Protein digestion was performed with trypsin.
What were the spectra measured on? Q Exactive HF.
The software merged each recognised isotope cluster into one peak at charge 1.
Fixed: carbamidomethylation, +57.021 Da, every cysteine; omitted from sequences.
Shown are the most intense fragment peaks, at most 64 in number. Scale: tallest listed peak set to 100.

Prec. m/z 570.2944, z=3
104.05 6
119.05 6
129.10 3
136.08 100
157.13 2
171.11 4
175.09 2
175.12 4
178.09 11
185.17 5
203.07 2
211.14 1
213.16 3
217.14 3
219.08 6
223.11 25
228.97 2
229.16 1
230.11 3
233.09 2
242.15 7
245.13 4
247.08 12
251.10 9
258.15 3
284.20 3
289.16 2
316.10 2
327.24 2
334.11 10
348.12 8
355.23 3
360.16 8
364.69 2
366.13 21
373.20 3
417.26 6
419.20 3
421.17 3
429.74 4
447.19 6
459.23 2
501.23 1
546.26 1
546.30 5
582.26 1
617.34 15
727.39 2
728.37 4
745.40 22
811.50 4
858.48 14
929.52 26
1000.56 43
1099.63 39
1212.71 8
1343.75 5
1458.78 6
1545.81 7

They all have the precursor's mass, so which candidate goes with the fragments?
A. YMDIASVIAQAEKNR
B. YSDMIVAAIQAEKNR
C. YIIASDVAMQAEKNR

Answer: B, YSDMIVAAIQAEKNR. How many b and y ions does each candidate match? 9 for A, 18 for B and 8 for C.

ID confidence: confident, 99%
Ion assignments:
175.12: y1
289.16: y2
417.26: y3
546.30: y4
617.34: y5
745.40: y6
373.20: y6++
858.48: y7
429.74: y7++
929.52: y8
1000.56: y9
1099.63: y10
1212.71: y11
1343.75: y12
1458.78: y13
1545.81: y14
251.10: b2
366.13: b3
727.39: y6-H2O
728.37: y6-NH3
364.69: y6-NH3++
233.09: b2-H2O
348.12: b3-H2O
223.11: a2
171.11: internal VA
185.17: internal IV-CO
203.07: internal SD
213.16: internal IV
217.14: internal MI-CO
219.08: internal DM-CO
242.15: internal IQ
245.13: internal MI
247.08: internal DM
258.15: internal EK
284.20: internal IVA
316.10: internal SDM-H2O
334.11: internal SDM
355.23: internal IVAA
360.16: internal DMI
447.19: internal SDMI
459.23: internal DMIV
104.05: Imm-M
136.08: Imm-Y